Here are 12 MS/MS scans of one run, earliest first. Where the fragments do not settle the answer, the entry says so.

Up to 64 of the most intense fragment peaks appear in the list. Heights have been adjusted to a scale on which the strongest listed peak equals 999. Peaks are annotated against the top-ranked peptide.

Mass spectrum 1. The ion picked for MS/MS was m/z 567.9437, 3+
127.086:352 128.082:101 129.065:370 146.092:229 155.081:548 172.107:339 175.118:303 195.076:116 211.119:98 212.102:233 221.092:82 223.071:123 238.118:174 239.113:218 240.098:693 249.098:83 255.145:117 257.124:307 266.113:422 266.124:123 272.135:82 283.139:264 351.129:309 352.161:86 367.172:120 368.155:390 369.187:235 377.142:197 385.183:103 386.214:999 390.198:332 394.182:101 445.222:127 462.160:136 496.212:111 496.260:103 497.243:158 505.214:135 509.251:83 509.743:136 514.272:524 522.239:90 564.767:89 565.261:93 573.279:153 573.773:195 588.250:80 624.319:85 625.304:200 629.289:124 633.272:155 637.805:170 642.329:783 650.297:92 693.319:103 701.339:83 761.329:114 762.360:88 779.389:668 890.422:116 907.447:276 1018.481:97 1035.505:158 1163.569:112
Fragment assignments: no ion series assigned
First choice: none found

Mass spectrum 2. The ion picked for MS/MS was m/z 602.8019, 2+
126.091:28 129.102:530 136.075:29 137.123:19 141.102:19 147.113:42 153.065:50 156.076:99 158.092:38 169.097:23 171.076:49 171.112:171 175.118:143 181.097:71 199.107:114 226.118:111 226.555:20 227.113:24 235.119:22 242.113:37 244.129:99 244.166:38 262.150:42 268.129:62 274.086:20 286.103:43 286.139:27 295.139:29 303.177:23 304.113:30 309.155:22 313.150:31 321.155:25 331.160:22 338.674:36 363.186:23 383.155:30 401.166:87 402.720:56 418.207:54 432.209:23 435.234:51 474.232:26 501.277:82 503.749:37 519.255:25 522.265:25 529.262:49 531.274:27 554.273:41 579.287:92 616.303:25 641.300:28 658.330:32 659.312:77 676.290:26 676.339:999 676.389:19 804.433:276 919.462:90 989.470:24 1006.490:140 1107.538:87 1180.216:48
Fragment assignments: y6 = 676.339, y7 = 804.433, a2 = 171.112, y1 = 175.118, y9 = 1006.490, b2 = 199.107, DK internal = 244.129, y5 = 579.287, y8 = 919.462, b4 = 401.166, y10 = 1107.538, y6-NH3 = 659.312, b2-H2O = 181.097, b3-H2O = 268.129, y7 2+ = 402.720, y3-NH3 = 418.207, y3 = 435.234, b5 = 529.262, TSD-H2O internal = 286.103, y10 2+ = 554.273, y1-NH3 = 158.092, PGS internal = 242.113, y9 2+ = 503.749, y6 2+ = 338.674, y6-H2O = 658.330, SDK-H2O internal = 313.150, b4-H2O = 383.155, TSD internal = 304.113, immonium Y = 136.075, b3 = 286.139, y2-NH3 = 321.155, y4 = 522.265, y9-NH3 = 989.470, TSDK internal = 432.209, SDK internal = 331.160
First choice: PTSDKPGSPYR [99%]
Matched intensity: 68%
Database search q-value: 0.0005

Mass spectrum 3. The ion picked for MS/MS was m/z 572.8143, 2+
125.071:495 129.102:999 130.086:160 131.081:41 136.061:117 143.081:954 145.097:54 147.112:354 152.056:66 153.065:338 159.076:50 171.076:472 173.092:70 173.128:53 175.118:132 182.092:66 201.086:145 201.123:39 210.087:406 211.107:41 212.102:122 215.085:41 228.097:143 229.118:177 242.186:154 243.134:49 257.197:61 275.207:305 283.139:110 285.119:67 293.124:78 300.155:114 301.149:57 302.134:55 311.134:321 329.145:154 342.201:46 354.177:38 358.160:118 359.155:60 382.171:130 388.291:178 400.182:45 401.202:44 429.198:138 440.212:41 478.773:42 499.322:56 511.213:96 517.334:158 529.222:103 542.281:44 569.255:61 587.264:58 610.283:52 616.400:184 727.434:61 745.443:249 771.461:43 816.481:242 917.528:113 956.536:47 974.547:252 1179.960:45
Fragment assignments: y1-H2O = 129.102, a2 = 143.081, b2 = 171.076, b3-H2O = 210.087, y1 = 147.112, b2-H2O = 153.065, b4-H2O = 311.134, y2 = 275.207, y9 = 974.547, y6 = 745.443, y7 = 816.481, y5 = 616.400, y3 = 388.291, EV internal = 229.118, y1-NH3 = 130.086, y4 = 517.334, b4 = 329.145, LK internal = 242.186, AE internal = 201.086, b3 = 228.097, AEVE internal = 429.198, b5-H2O = 382.171, EVE internal = 358.160, AEV internal = 300.155, y8 = 917.528, b6 = 529.222, b6-H2O = 511.213, TA internal = 173.092, y6-H2O = 727.434, y2-H2O = 257.197, GTAE internal = 359.155, a4 = 301.149, y4-H2O = 499.322, TAE internal = 302.134, TA-CO internal = 145.097, b7-H2O = 610.283, GT internal = 159.076, EL internal = 243.134, y9-H2O = 956.536, VEL internal = 342.201, b5 = 400.182, TAEV internal = 401.202, y9-H2O 2+ = 478.773, GT-CO internal = 131.081, EV-H2O internal = 211.107, EV-CO internal = 201.123
First choice: (+26)-GSGTAEVELKK [90%]
Matched intensity: 83%
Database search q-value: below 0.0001

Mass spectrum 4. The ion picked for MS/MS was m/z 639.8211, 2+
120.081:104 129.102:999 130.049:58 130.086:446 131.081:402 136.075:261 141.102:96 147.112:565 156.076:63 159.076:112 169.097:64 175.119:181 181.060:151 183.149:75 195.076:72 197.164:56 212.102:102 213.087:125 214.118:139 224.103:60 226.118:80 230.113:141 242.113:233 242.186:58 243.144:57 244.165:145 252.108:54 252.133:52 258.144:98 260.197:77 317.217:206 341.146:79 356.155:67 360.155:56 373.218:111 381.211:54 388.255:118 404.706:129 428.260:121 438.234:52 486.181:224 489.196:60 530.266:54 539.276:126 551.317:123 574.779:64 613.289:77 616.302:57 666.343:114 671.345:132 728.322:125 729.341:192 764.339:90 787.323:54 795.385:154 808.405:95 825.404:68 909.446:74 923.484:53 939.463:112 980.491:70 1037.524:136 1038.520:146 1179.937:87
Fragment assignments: y1-H2O = 129.102, y1 = 147.112, y1-NH3 = 130.086, immonium Y = 136.075, b2 = 242.113, y3 = 317.217, y7 = 795.385, y9 isotope = 1038.520, a2 = 214.118, y9 = 1037.524, b6 = 728.322, y5 = 551.317, y4 = 388.255, y6 = 666.343, y2 = 260.197, b5 = 613.289, b3 = 356.155, y10-NH3 2+ = 574.779, b2-H2O = 224.103, y2-H2O = 242.186, y8 = 923.484
First choice: (+26)-SQNKEDYAGLK [90%]
Matched intensity: 49%
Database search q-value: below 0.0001

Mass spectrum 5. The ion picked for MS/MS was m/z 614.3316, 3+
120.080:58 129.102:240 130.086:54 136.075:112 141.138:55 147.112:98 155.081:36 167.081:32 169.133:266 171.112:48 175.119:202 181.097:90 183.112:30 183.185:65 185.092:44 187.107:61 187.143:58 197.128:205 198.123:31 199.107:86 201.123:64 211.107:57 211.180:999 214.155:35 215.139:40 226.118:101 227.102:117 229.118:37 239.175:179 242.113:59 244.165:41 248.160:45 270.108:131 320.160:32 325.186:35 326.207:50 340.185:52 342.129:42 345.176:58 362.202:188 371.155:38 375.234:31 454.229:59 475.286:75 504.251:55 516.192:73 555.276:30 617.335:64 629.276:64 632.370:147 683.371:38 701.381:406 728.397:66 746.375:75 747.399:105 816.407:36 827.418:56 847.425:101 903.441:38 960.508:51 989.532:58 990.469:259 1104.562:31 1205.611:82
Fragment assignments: a2 = 169.133, b2 = 197.128, y1 = 175.119, y6 = 632.370, y7 = 747.399, y11 = 1205.611, y9 = 989.532, b3 = 325.186, y10 = 1104.562, y3 = 375.234
First choice: (+26)-VAQPTITDNKDGTVTVR [85%]
Matched intensity: 19%
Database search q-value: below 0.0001

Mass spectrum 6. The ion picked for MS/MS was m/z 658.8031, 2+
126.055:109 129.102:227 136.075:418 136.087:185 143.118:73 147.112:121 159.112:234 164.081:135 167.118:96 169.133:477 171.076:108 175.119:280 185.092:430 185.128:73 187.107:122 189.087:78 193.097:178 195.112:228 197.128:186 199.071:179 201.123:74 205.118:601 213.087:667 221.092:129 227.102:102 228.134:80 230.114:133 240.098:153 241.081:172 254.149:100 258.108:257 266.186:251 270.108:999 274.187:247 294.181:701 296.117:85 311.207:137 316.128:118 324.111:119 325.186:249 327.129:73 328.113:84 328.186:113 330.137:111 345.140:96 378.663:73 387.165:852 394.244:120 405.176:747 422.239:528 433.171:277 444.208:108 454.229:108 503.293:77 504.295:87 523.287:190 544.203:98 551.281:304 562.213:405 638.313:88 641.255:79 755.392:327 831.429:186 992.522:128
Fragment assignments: b3 = 270.108, a4 = 405.176, PPV internal = 294.181, b2 = 213.087, y2 = 205.118, PPVQ internal = 422.239, a2 = 185.092, immonium Y = 136.075, b5 = 562.213, y7 = 755.392, PPVQE internal = 551.281, b4 = 433.171, PVQ internal = 325.186, y2-H2O = 187.107, y4-H2O = 444.208, PVQE internal = 454.229, b5-H2O = 544.203, QES internal = 345.140, PPVQES internal = 638.313, b6-H2O = 641.255, QES-H2O internal = 327.129
First choice: (+26)-ADGYEPPVQESV [40%]

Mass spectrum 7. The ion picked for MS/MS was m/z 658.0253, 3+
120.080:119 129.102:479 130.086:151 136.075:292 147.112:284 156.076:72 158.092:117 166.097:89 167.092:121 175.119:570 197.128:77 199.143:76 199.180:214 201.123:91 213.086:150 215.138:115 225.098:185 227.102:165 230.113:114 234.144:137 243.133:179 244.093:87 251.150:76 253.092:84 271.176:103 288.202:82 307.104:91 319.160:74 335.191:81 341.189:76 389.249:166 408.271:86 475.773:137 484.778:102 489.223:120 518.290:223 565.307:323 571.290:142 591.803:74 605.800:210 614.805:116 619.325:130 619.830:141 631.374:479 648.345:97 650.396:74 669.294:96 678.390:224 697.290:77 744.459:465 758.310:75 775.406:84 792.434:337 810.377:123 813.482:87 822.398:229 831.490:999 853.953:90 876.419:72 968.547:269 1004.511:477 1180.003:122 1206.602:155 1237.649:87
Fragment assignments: y7 = 831.490, y1 = 175.119, y5 = 631.374, b8 = 1004.511, y6 = 744.459, b6 = 792.434, b4 = 565.307, y8 = 968.547, b5 = 678.390, y4 = 518.290, b10-H2O 2+ = 605.800, HS internal = 225.098, LE internal = 243.133, y3 = 389.249, PD internal = 213.086, b9 2+ = 571.290, y8-H2O 2+ = 475.773, y1-NH3 = 158.092, b10 2+ = 614.805, TL internal = 215.138, y2-NH3 = 271.176, y8 2+ = 484.778, SI internal = 201.123, y7-H2O = 813.482, a3 = 408.271, b6-NH3 = 775.406, DH internal = 253.092, y2 = 288.202, TL-H2O internal = 197.128, a5 = 650.396
First choice: KH(cam)LEINPDHSIIETLR [50%] or KHLE(cam)INPDHSIIETLR [20%]

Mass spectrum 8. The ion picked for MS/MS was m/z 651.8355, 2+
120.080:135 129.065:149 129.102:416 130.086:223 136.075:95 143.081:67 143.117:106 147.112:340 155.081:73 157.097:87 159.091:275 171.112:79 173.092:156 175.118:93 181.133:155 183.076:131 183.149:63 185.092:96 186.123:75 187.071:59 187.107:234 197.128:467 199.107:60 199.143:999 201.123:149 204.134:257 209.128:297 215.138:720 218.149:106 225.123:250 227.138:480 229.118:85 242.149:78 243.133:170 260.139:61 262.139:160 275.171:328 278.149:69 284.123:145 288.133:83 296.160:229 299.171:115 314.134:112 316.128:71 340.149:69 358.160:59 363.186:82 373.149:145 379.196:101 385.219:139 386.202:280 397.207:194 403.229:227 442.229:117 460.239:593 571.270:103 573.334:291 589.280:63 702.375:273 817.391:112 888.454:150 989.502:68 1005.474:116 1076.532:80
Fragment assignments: a2 = 199.143, b2 = 227.138, y1-H2O = 129.102, y1 = 147.112, y3 = 275.171, b2-H2O = 209.128, y6 = 573.334, y4-NH3 = 386.202, immonium W = 159.091, y7 = 702.375, y2 = 204.134, y2-NH3 = 187.107, b3-H2O = 296.160, y4 = 403.229, y1-NH3 = 130.086, b4-H2O = 397.207, y8 = 888.454, AG internal = 129.065, WEG internal = 373.149, y4-H2O = 385.219, GIQ internal = 299.171, GI-CO internal = 143.117, TW internal = 288.133, y10 = 1076.532, GI internal = 171.112, IQ internal = 242.149, y2-H2O = 186.123, WE internal = 316.128, y9 = 989.502, TW-CO internal = 260.139, EG internal = 187.071
First choice: (+26)-LSSTWEGIQAGK [85%]
Matched intensity: 57%
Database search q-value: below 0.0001

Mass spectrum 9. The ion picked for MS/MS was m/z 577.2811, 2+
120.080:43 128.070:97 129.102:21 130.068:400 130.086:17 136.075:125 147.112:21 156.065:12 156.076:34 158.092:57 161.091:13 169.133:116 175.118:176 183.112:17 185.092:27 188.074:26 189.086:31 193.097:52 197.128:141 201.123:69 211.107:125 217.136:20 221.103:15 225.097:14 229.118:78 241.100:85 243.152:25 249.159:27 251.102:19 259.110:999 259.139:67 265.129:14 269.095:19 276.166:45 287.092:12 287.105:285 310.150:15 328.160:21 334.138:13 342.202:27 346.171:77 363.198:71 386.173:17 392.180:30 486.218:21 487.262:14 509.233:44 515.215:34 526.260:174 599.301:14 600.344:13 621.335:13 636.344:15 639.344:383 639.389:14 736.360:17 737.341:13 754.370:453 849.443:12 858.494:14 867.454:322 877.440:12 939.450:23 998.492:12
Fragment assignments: a2 = 259.110, y6 = 754.370, y5 = 639.344, y7 = 867.454, b2 = 287.105, y1 = 175.118, y4 = 526.260, immonium Y = 136.075, a1 = 128.070, ID internal = 229.118, y3-NH3 = 346.171, y3 = 363.198, ID-CO internal = 201.123, y2-NH3 = 259.139, y1-NH3 = 158.092, y2 = 276.166, y4-NH3 = 509.233, b4 = 515.215, ST internal = 189.086, DIY internal = 392.180, IDI internal = 342.202, YS internal = 251.102, b2-H2O = 269.095, y6-H2O = 736.360, ST-CO internal = 161.091, y5-H2O = 621.335, y6-NH3 = 737.341, y7-H2O = 849.443, y8 = 998.492, b1 = 156.065
First choice: (+26)-EMIDIYSTR [90%]
Matched intensity: 72%
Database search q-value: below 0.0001

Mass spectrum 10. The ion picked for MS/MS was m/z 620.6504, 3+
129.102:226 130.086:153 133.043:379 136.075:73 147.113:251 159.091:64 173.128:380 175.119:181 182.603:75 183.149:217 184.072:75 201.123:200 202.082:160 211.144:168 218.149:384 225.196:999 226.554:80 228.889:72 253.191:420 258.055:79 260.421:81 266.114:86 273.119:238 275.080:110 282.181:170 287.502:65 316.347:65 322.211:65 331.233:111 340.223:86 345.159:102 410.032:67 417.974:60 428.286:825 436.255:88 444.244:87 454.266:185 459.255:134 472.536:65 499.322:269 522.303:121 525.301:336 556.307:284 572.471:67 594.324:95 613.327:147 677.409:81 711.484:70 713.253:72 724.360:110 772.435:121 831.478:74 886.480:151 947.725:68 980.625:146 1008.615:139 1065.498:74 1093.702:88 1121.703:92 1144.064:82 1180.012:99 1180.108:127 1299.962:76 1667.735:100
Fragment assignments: a2 = 225.196, y4 = 428.286, b2 = 253.191, y2 = 218.149, immonium C(cam) = 133.043, b5 = 525.301, y5 = 499.322, y1 = 147.113, SNA internal = 273.119, y1-H2O = 129.102, PL-CO internal = 183.149, y2-NH3 = 201.123, b4 = 454.266, LAP internal = 282.181, PL internal = 211.144, SN internal = 202.082, y1-NH3 = 130.086, y8 = 886.480, y7 = 772.435, y3 = 331.233, NC(cam) internal = 275.080, C(cam)LA internal = 345.159, b6-H2O = 594.324, b4-H2O = 436.255, b3 = 340.223, SN-H2O internal = 184.072, b3-H2O = 322.211
First choice: (+26)-IISNASC(cam)TTNC(cam)LAPLAK [90%]
Matched intensity: 63%
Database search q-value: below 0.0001

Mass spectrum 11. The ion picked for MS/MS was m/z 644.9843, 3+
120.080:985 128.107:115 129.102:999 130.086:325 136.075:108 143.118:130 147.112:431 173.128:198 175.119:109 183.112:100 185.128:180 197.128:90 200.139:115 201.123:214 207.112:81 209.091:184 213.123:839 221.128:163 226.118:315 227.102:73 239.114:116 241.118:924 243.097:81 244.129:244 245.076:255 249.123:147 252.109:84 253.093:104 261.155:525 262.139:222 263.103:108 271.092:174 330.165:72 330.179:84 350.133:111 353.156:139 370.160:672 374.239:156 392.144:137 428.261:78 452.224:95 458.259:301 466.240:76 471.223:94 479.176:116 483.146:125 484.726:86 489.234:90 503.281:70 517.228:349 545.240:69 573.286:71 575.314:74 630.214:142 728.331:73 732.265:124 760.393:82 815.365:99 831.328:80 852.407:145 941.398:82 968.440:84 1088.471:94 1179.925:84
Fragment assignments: y1-H2O = 129.102, immonium F = 120.080, b2 = 241.118, a2 = 213.123, b3 = 370.160, y2 = 261.155, y1 = 147.112, b4 = 517.228, y1-NH3 = 130.086, DE internal = 245.076, y2-NH3 = 244.129, VT internal = 201.123, VT-CO internal = 173.128, y3 = 374.239, y7 = 852.407, THN internal = 353.156, DEF internal = 392.144, TH internal = 239.114, SFDE internal = 479.176, SFD internal = 350.133, FD internal = 263.103, VT-H2O internal = 183.112, VTHN internal = 452.224, a4 = 489.234, b8 2+ = 484.726, b8 = 968.440, HN internal = 252.109, THNL internal = 466.240, y4 = 503.281
First choice: (+26)-VDEFVTHNLSFDEINK [90%]
Matched intensity: 67%
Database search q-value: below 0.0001

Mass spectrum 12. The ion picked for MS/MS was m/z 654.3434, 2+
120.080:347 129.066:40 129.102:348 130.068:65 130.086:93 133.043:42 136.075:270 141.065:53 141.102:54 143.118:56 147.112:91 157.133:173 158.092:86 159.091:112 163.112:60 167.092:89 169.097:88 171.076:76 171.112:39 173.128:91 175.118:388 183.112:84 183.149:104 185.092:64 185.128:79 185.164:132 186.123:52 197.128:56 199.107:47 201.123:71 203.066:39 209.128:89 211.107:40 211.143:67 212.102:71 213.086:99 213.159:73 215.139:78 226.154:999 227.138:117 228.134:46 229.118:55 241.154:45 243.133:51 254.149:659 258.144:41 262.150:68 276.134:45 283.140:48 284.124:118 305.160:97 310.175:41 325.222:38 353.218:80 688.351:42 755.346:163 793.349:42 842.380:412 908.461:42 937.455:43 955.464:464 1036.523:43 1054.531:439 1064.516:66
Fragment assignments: a2 = 226.154, b2 = 254.149, y9 = 955.464, y10 = 1054.531, y8 = 842.380, y1 = 175.118, immonium F = 120.080, y7 = 755.346, IV-CO internal = 185.164, y2-NH3 = 305.160, LS-CO internal = 173.128, y1-NH3 = 158.092, LS-H2O internal = 183.112, b3 = 353.218, IV internal = 213.159, LS internal = 201.123, b1 = 141.065, y9-H2O = 937.455, y10-H2O = 1036.523, LSG internal = 258.144, a3 = 325.222
First choice: (+26)-NIVLSGGSTMFR [85%]
Matched intensity: 59%
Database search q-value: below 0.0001

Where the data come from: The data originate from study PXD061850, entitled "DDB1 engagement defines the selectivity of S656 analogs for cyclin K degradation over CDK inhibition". The material is from Homo sapiens. Sample conditions: strain: OCI-AML5; material: cells. Proteolysis: trypsin. Instrument = Q Exactive HF; fragmentation = HCD.